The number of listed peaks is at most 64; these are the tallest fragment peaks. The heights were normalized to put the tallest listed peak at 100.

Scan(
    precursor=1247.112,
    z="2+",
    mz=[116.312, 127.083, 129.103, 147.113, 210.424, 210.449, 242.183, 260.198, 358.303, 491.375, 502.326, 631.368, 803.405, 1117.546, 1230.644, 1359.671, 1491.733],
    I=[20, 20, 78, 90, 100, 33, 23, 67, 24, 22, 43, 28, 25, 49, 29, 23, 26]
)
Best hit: RYLAENNIE[Methyl]IEMAEGDEELLK - 15%; alternatively RYLAE[Methyl]NNIEIEMAEGDEELLK - 15%; alternatively R[Methyl]YLAENNIEIEMAEGDEELLK - 10%
Neutral mass: 2492.209 Da
What each peak is for the first candidate: 129.103 -> y1-H2O; 147.113 -> y1; 260.198 -> y2; 502.326 -> y4; 631.368 -> y5; 803.405 -> y7; 1117.546 -> b9; 1230.644 -> b10; 1359.671 -> b11

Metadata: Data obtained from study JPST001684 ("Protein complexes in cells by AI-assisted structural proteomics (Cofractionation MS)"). The sample was taken from Bacillus subtilis subsp. subtilis str. 168. The sample: strain: 168. Proteins were digested with trypsin. Instrument: Q Exactive.